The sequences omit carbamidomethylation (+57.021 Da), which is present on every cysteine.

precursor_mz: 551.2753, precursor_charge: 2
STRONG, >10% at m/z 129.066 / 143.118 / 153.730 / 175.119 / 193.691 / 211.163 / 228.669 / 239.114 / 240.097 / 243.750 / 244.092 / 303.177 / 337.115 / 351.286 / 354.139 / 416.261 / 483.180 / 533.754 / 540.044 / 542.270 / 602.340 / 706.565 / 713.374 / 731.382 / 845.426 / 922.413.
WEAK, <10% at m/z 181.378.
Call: QQNEWLQR, 99%
Molecular formula: C47H72N16O15 | Mass error: -0.2 ppm | Matched intensity: 71% | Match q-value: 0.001 | Precursor neutral mass: 1100.536 Da
Annotated peaks: {"175.12": "y1", "303.18": "y2", "416.26": "y3", "602.34": "y4", "731.38": "y5", "845.43": "y6", "713.37": "y5-18", "239.11": "b2-18", "240.10": "b2-17", "354.14": "b3-17", "483.18": "b4-17", "542.27": "precursor-18^2", "244.09": "NE internal"}

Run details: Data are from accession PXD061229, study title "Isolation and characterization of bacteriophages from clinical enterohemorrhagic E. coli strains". Conditions of this sample: organism: Escherichia phage; strain: phi315; material: CsCl-purified phage particles; shiga toxin gene: absent. The digesting enzyme was trypsin. Precursors were fragmented using HCD; instrument: Orbitrap Fusion Lumos.